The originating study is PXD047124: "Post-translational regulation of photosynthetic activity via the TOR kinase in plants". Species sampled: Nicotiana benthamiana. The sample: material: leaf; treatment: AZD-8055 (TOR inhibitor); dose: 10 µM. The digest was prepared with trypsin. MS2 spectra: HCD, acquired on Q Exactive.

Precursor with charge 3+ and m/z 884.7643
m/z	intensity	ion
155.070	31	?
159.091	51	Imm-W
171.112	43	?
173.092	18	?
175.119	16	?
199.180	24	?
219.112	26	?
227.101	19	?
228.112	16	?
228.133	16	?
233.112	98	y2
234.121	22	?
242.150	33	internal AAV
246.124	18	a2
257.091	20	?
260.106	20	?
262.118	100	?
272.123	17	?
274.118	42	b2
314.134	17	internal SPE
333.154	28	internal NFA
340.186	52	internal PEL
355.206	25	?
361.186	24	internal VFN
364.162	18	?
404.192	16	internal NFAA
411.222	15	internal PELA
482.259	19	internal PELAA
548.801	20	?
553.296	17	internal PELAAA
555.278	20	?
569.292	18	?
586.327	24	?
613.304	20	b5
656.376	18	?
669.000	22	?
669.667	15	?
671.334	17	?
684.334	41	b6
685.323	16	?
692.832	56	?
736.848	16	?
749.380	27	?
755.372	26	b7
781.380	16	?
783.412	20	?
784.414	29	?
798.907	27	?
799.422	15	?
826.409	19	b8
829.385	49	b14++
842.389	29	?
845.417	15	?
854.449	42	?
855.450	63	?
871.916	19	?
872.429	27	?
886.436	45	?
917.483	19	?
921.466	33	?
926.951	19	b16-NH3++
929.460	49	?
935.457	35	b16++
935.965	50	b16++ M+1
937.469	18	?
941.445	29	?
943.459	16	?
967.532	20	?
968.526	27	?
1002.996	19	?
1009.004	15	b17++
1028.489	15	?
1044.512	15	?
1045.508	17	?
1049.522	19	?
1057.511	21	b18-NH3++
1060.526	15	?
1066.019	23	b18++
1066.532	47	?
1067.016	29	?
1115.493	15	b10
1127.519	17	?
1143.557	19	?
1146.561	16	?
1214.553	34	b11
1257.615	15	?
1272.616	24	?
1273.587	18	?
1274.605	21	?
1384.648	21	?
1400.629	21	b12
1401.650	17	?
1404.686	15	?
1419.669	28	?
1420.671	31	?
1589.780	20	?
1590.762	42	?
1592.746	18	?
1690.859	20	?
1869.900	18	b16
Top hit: WSPELAAAC[+57.0215]EVWKEIVFNFAAVD, probability 99%
Modified residues: carbamidomethylation on C9; Molecular formula: C124H178N28O35S; Monoisotopic mass: 2651.2730 Da; Mass error: -0.7 ppm; Cleavages seen: 13 of 22; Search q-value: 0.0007; Protein match: Ribulose bisphosphate carboxylase large chain (rbcL, Q3C1J4); Neutral mass: 2651.271 Da; Specificity: one end was not made by the enzyme; Residues whose order the peaks leave open: W1-S2, P3-L5, C9-E10, K13-E14, I15-V16, F19-A21, V22-D23